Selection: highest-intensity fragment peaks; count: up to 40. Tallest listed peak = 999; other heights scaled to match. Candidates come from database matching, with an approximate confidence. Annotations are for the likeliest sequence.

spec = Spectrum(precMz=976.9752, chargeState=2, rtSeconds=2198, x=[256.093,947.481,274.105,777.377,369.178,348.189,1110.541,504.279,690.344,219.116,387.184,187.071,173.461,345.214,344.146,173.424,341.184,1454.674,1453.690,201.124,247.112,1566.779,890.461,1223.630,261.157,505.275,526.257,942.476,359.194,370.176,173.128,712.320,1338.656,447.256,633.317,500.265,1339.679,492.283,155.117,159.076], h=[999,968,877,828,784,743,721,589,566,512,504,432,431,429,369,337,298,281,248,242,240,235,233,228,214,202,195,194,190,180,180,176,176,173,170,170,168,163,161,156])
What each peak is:
  159.076 a2
  173.128 internal-SI-28
  187.071 b2
  201.124 internal-SI
  256.093 b3-18
  261.157 y2
  274.105 b3
  344.146 internal-LDD
  348.189 y3
  359.194 a4
  369.178 b4-18
  387.184 b4
  447.256 y4
  500.265 b5
  504.279 y5
  633.317 y6
  690.344 y7
  712.320 b7-18
  777.377 y8
  890.461 y9
  947.481 y10
  1110.541 y11
  1223.630 y12
  1338.656 y13
  1453.690 y14
  1566.779 y15
Call: DASILDDLYGLSGEGVSNK
ID confidence: confident
Not ruled out: none found
Modified residues: none
Formula: C83H133N21O33
Error: -0.8 ppm
Protein match: Efflux ABC transporter, permease protein (HMPREF0397_0849, D5RCB4)
Taxon: Fusobacterium nucleatum
Precursor neutral mass: 1951.936 Da

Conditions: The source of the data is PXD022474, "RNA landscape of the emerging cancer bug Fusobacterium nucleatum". In terms of species, the sample is from Fusobacterium nucleatum subsp. nucleatum ATCC 23726. The sample: strain: ATCC 23726. The sample was digested using trypsin. The fragmentation method was HCD, and the measurements were made on Orbitrap Fusion.